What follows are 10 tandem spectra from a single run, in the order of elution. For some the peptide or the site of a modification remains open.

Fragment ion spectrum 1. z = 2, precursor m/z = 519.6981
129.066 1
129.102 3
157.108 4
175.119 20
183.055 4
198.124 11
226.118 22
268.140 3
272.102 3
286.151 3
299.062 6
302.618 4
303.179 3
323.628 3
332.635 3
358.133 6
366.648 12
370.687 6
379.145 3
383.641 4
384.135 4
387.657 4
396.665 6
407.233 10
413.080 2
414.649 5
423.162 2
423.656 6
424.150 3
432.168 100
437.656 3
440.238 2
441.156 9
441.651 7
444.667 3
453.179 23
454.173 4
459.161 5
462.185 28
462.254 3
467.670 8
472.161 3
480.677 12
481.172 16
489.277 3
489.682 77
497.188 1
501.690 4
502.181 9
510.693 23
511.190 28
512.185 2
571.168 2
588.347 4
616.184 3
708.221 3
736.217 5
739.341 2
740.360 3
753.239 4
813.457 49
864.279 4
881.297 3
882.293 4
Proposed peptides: unknown

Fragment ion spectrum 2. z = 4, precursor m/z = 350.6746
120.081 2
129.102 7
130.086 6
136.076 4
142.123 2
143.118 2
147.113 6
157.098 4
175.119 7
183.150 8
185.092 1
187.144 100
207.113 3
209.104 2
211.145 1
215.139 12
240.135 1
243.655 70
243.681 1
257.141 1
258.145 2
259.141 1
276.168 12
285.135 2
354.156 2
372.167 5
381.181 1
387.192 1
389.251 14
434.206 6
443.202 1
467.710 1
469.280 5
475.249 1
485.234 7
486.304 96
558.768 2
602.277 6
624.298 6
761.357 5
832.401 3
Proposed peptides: {"VPSFHAHGYQEK": "90%"}
Fragment annotation: 147.113 [y1], 624.298 [y5], 761.357 [y6], 381.181 [y6++], 832.401 [y7], 485.234 [y8++], 558.768 [y9++], 602.277 [y10++], 434.206 [y11+++], 129.102 [y1-H2O], 130.086 [y1-NH3], 258.145 [y2-H2O], 387.192 [y3-NH3], 120.081 [F immonium], 136.076 [Y immonium]

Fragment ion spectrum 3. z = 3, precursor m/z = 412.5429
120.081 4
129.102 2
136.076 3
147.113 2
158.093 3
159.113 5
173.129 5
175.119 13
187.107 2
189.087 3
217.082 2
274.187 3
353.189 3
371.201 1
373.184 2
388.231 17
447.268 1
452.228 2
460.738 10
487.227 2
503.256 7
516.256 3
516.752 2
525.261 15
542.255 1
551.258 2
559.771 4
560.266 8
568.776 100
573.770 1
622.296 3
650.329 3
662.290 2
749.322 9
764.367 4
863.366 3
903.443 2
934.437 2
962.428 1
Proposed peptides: {"VSERNFDNVR": "99%"}
Fragment annotation: 175.119 [y1], 274.187 [y2], 388.231 [y3], 503.256 [y4], 650.329 [y5], 764.367 [y6], 460.738 [y7++], 525.261 [y8++], 568.776 [y9++], 187.107 [b2], 962.428 [b8], 158.093 [y1-NH3], 371.201 [y3-NH3], 903.443 [y7-NH3], 452.228 [y7-NH3++], 516.256 [y8-H2O++], 516.752 [y8-NH3++], 559.771 [y9-H2O++], 560.266 [y9-NH3++], 159.113 [a2], 934.437 [a8], 189.087 [internal SE-CO], 217.082 [internal SE], 373.184 [internal SER], 487.227 [internal SERN], 120.081 [F immonium]

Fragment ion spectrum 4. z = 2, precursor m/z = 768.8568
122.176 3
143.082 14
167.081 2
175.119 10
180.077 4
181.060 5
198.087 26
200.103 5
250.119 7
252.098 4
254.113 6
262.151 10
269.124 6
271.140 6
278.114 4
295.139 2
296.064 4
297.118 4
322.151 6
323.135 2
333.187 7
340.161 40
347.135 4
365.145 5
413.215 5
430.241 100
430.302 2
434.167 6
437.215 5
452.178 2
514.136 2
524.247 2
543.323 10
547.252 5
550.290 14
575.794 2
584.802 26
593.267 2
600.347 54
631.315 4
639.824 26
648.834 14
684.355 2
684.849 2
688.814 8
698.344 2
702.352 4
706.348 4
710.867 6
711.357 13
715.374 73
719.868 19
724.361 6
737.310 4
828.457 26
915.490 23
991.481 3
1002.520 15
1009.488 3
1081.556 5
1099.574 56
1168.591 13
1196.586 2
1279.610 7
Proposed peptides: {"AAQS(+79.97)PSSLDGLPASR": "99%"}
Fragment annotation: 175.119 [y1], 262.151 [y2], 333.187 [y3], 430.241 [y4], 543.323 [y5], 600.347 [y6], 715.374 [y7], 828.457 [y8], 915.490 [y9], 1002.520 [y10], 1099.574 [y11], 550.290 [y11++], 143.082 [b2], 271.140 [b3], 413.215 [y4-NH3], 698.344 [y7-NH3], 1081.556 [y11-H2O], 1168.591 [y12-H3PO4], 584.802 [y12-H3PO4++], 648.834 [y13-H3PO4++], 688.814 [y13-H2O++], 684.355 [y14-H3PO4++], 254.113 [b3-NH3], 340.161 [b4-H3PO4], 437.215 [b5-H3PO4], 524.247 [b6-H3PO4], 724.361 [b8-H3PO4], 1009.488 [b11-H3PO4], 719.868 [precursor-H3PO4++], 200.103 [internal AQ], 296.064 [internal QS(+79.97)]

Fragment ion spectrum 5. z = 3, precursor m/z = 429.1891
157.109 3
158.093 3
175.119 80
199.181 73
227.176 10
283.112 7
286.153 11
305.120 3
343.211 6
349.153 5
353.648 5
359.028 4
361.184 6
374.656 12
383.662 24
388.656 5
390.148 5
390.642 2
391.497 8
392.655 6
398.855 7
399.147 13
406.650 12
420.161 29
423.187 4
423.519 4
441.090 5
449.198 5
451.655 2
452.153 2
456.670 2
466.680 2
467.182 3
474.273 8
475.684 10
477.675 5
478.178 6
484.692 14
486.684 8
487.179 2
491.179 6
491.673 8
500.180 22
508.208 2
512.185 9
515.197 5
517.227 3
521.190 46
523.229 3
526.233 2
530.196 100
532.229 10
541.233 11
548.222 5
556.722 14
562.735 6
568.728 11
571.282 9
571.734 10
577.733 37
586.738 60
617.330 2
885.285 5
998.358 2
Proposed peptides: {"LLSDC(+57.02)ANIGER + a calcium ion in place of two protons (+37.947 Da) (site open)": "90%"}
Fragment annotation: 175.119 [y1], 361.184 [y3], 474.273 [y4], 486.684 [y8++], 530.196 [y9++], 586.738 [y10++], 391.497 [y10+++], 227.176 [b2], 467.182 [b4], 157.109 [y1-H2O], 158.093 [y1-NH3], 286.153 [y2-H2O], 571.282 [y5-NH3], 477.675 [y8-H2O++], 521.190 [y9-H2O++], 577.733 [y10-H2O++], 199.181 [a2], 423.187 [precursor-H2O+++], 423.519 [precursor-H2O+++ isotope], 478.178 [y8-H2O++ isotope]

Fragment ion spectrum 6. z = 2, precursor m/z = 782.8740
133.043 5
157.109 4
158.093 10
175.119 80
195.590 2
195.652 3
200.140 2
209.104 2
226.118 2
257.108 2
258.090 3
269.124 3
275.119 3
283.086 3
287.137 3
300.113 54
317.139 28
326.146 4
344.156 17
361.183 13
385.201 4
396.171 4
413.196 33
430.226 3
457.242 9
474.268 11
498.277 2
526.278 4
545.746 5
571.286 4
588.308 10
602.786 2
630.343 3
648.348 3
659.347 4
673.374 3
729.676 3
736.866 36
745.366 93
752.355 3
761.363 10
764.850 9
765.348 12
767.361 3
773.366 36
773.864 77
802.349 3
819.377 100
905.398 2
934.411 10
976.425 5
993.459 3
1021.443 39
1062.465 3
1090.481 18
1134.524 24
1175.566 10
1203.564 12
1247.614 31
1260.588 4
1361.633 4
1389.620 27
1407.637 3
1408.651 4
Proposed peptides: {"C(+57.02)RLLSDC(+57.02)ANIGER with an M+1 precursor": "99%"}
Fragment annotation: 175.119 [y1], 361.183 [y3], 474.268 [y4], 588.308 [y5], 659.347 [y6], 819.377 [y7], 934.411 [y8], 1021.443 [y9], 1134.524 [y10], 1247.614 [y11], 317.139 [b2], 430.226 [b3], 630.343 [b5], 745.366 [b6], 905.398 [b7], 976.425 [b8], 1090.481 [b9], 545.746 [b9++], 1203.564 [b10], 1260.588 [b11], 1389.620 [b12], 157.109 [y1-H2O], 158.093 [y1-NH3], 287.137 [y2-NH3], 344.156 [y3-NH3], 457.242 [y4-NH3], 571.286 [y5-NH3], 802.349 [y7-NH3], 300.113 [b2-NH3], 413.196 [b3-NH3], 526.278 [b4-NH3], 133.043 [a1], 1175.566 [a10], 1361.633 [a12], 773.366 [precursor-H2O++], 773.864 [precursor-NH3++]

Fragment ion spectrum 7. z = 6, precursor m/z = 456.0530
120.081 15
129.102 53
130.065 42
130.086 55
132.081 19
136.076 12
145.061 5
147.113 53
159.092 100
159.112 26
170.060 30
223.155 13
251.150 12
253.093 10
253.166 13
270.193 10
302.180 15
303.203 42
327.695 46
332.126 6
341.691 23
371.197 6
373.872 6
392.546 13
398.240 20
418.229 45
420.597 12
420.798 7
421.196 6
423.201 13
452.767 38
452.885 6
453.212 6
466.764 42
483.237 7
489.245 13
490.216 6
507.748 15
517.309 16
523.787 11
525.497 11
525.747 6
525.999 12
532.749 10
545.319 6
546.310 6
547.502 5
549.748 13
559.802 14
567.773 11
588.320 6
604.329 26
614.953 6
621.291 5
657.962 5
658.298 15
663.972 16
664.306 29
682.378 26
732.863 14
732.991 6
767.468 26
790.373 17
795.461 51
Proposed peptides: {"LRQFHLHWGSSDDHGSEHSVDGVK with an M+1 precursor": "99%"}
Fragment annotation: 147.113 [y1], 303.203 [y3], 418.229 [y4], 604.329 [y6], 371.197 [y7++], 507.748 [y10++], 490.216 [y14+++], 270.193 [b2], 545.319 [b4], 682.378 [b5], 341.691 [b5++], 795.461 [b6], 398.240 [b6++], 466.764 [b7++], 559.802 [b8++], 588.320 [b9++], 392.546 [b9+++], 732.863 [b12++], 790.373 [b13++], 663.972 [b17+++], 129.102 [y1-H2O], 130.086 [y1-NH3], 253.166 [b2-NH3], 767.468 [a6], 452.885 [precursor-H2O^6], 145.061 [internal GS], 223.155 [internal HL-CO], 251.150 [internal HL], 253.093 [internal DH], 453.212 [internal EHSV], 120.081 [F immonium], 159.092 [W immonium], 664.306 [b17+++ isotope]

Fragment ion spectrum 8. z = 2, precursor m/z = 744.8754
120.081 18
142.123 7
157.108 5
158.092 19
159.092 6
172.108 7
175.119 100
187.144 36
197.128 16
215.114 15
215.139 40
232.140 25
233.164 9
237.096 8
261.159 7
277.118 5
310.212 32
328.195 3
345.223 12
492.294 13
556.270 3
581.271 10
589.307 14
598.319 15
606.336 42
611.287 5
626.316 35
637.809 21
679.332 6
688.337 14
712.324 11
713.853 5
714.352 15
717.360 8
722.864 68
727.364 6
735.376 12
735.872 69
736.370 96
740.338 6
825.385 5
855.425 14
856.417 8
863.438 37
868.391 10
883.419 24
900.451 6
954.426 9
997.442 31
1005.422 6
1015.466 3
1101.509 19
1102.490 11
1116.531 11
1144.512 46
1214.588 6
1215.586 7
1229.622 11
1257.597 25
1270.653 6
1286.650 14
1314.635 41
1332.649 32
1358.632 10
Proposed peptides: {"LTIFEQENFLGR with a sodium ion in place of a proton (+21.982 Da) (unlocalised)": "90%"}
Fragment annotation: 175.119 [y1], 232.140 [y2], 345.223 [y3], 492.294 [y4], 606.336 [y5], 735.376 [y6], 863.438 [y7], 581.271 [y9++], 637.809 [y10++], 688.337 [y11++], 215.139 [b2], 626.316 [b5], 883.419 [b7], 1144.512 [b9], 1257.597 [b10], 1314.635 [b11], 157.108 [y1-H2O], 158.092 [y1-NH3], 215.114 [y2-NH3], 328.195 [y3-NH3], 589.307 [y5-NH3], 717.360 [y6-H2O], 1358.632 [y11-NH3], 679.332 [y11-H2O++], 197.128 [b2-H2O], 310.212 [b3-H2O], 187.144 [a2], 598.319 [a5], 855.425 [a7], 1116.531 [a9], 1229.622 [a10], 735.872 [precursor-H2O++], 736.370 [precursor-NH3++], 233.164 [internal IF-CO], 261.159 [internal IF], 120.081 [F immonium]

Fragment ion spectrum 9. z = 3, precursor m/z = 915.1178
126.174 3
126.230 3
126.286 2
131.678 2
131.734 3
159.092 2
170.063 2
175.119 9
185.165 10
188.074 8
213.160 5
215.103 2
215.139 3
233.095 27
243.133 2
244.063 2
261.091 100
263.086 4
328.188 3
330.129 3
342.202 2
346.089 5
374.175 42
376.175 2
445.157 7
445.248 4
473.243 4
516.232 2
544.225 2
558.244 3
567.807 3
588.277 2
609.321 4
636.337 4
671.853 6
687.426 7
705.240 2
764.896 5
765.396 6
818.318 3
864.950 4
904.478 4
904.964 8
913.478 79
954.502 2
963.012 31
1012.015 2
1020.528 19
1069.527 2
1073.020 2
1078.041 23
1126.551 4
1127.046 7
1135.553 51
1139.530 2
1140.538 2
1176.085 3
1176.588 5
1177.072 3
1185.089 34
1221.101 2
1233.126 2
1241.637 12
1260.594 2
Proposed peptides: {"MEIVDDDVPSLWAHGFQDRVASVR with an M+1 precursor": "99%"}
Fragment annotation: 175.119 [y1], 687.426 [y6], 567.807 [y10++], 636.337 [y11++], 671.853 [y12++], 764.896 [y13++], 864.950 [y15++], 913.478 [y16++], 963.012 [y17++], 1020.528 [y18++], 1078.041 [y19++], 1135.553 [y20++], 1185.089 [y21++], 1241.637 [y22++], 261.091 [b2], 374.175 [b3], 473.243 [b4], 818.318 [b7], 904.478 [y16-H2O++], 904.964 [y16-NH3++], 954.502 [y17-NH3++], 1012.015 [y18-NH3++], 1069.527 [y19-NH3++], 1126.551 [y20-H2O++], 1127.046 [y20-NH3++], 1176.085 [y21-H2O++], 1233.126 [y22-NH3++], 233.095 [a2], 445.248 [a4], 185.165 [internal IV-CO], 213.160 [internal IV], 215.103 [internal VD], 215.139 [internal EI-CO], 243.133 [internal EI], 328.188 [internal IVD], 330.129 [internal VDD], 342.202 [internal EIV], 346.089 [internal DDD], 445.157 [internal VDDD], 159.092 [W immonium], 765.396 [y13++ isotope], 1176.588 [y21-H2O++ isotope]

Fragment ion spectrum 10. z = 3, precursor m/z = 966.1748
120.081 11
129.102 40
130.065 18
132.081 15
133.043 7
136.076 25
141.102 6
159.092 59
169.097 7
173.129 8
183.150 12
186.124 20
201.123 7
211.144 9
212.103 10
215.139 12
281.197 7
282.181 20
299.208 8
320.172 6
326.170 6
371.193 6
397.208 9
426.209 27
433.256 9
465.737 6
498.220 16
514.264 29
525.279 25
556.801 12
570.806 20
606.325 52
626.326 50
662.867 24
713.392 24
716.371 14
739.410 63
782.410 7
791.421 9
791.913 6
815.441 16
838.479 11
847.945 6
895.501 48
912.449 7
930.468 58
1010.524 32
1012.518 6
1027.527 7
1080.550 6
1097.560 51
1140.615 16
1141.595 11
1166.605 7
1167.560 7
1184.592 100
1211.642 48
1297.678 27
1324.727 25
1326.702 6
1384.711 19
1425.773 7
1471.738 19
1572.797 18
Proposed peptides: {"YRIPADVDPLAITSSLSSDGVLTVN(-17.03)GPR": "70%"}
Fragment annotation: 426.209 [y4], 525.279 [y5], 626.326 [y6], 739.410 [y7], 838.479 [y8], 895.501 [y9], 1010.524 [y10], 1097.560 [y11], 1184.592 [y12], 1297.678 [y13], 1384.711 [y14], 1471.738 [y15], 1572.797 [y16], 320.172 [b2], 433.256 [b3], 716.371 [b6], 815.441 [b7], 930.468 [b8], 465.737 [b8++], 1027.527 [b9], 514.264 [b9++], 1140.615 [b10], 570.806 [b10++], 1211.642 [b11], 606.325 [b11++], 1324.727 [b12], 662.867 [b12++], 1425.773 [b13], 713.392 [b13++], 1167.560 [y12-NH3], 912.449 [b8-H2O], 791.421 [b15-H2O++], 791.913 [b15-NH3++], 141.102 [internal PA-CO], 169.097 [internal PA], 173.129 [internal SL-CO], 183.150 [internal IP-CO], 201.123 [internal SL], 211.144 [internal IP], 215.139 [internal IT], 282.181 [internal IPA], 326.170 [internal DPL], 397.208 [internal IPAD], 498.220 [internal PADVD], 136.076 [Y immonium]

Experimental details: This one is from Bos taurus. Conditions of this sample: material: lens cortex (laser capture microdissected). Digestion enzyme: trypsin. The mass spectrometer used was Q Exactive Plus, with HCD as the fragmentation method.